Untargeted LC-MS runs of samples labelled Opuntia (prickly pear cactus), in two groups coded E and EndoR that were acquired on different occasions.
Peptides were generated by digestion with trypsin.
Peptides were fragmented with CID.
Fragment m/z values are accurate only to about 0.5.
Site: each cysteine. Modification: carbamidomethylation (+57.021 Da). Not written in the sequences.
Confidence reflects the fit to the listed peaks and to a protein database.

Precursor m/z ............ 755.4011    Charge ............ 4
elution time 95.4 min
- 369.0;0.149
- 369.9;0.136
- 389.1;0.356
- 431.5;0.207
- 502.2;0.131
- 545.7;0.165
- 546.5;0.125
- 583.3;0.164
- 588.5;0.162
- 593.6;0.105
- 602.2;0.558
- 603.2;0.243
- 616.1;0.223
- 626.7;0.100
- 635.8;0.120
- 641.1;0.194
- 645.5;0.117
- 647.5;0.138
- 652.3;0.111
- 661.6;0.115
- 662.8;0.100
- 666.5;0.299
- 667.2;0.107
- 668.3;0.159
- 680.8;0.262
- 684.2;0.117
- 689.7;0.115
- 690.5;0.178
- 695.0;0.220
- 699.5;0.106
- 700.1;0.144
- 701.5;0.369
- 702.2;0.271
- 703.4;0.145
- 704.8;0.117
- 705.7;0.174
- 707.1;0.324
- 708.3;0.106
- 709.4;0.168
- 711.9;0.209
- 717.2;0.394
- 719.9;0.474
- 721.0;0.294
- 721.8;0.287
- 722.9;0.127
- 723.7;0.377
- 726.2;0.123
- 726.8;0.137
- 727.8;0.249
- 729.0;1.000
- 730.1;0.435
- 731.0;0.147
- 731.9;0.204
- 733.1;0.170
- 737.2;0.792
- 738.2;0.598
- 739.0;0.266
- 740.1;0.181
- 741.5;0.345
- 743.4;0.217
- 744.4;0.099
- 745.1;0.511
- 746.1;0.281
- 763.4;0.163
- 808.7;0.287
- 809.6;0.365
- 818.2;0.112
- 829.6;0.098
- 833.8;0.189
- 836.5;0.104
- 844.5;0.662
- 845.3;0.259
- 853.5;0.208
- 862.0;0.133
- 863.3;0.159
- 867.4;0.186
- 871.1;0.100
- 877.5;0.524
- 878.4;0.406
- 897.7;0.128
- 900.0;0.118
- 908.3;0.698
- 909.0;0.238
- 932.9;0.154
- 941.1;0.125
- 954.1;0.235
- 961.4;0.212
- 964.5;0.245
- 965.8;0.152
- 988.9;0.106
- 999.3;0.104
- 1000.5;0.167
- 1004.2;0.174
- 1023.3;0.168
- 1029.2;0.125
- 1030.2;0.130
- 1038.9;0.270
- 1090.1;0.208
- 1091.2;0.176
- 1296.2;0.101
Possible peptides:
1) LM[+15.9949]EPVYLVEIQAPEQALGGIYSVLNQK (70%)
Precursor neutral mass: 3017.575 Da
Fragment assignments: 389.1 [y3], 502.2 [y4], 741.5 [b13-H2O++], 844.5 [y16++], 908.3 [y17++], 964.5 [y8]